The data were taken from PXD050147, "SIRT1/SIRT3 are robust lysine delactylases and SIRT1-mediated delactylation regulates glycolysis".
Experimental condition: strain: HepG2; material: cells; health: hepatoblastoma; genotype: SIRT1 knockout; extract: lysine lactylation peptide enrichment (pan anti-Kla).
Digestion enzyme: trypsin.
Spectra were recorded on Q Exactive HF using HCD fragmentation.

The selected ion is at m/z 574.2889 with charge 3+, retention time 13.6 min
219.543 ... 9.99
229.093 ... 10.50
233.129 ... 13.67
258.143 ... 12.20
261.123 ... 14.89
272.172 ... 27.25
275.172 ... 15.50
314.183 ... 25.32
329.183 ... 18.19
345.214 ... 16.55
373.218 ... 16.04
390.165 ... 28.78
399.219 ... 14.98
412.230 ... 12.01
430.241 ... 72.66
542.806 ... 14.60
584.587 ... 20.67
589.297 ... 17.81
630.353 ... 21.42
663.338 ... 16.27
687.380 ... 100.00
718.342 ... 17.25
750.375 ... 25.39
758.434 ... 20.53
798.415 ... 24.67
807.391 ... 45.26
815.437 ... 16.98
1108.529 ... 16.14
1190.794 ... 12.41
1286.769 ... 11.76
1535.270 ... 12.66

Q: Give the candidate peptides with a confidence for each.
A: KAEPYETSQGK(lac)GTPR (confidence 90%)

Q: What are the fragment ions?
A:
233.129: internal-PY-CO
258.143: internal-GK(lac)
261.123: internal-PY
272.172: y2
329.183: b3
373.218: y3
390.165: internal-EPY
399.219: y7-H2O++
412.230: y4-H2O
430.241: y4
589.297: b5
630.353: y5
687.380: y6
718.342: b6
798.415: y7-NH3
815.437: y7

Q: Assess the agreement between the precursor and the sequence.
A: The m/z calculates to 574.2882, so the error is +1.2 ppm.